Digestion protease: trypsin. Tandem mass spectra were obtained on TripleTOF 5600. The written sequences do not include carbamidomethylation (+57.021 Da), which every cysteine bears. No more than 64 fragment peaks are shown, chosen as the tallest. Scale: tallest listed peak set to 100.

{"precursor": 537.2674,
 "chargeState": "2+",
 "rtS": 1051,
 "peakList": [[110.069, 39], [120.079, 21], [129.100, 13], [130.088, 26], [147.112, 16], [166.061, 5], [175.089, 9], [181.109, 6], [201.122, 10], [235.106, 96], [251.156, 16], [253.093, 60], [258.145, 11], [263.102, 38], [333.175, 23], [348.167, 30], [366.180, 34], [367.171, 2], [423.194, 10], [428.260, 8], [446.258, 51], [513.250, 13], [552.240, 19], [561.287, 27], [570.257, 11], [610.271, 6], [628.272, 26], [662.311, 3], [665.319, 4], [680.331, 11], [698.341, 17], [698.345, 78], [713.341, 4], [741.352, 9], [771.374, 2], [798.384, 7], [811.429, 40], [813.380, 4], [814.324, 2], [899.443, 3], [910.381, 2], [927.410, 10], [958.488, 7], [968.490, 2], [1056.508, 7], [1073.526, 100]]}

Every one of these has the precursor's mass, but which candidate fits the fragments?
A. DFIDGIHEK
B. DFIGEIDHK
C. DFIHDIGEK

Candidate C. b and y ions with a match: 7 for A, 6 for B and 13 for C.

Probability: 0.99
Ion assignments:
H immonium: 110.069
F immonium: 120.079
y(1)-NH3: 130.088
y(1): 147.112
a(2): 235.106
int. HD: 253.093
y(2)-H2O: 258.145
b(2): 263.102
y(3): 333.175
int. HDIG: 423.194
y(4): 446.258
b(4): 513.250
y(5): 561.287
b(5): 628.272
y(6)-H2O: 680.331
y(6): 698.345
b(6): 741.352
b(7): 798.384
y(7): 811.429
b(8): 927.410
y(8): 958.488
prec: 1073.526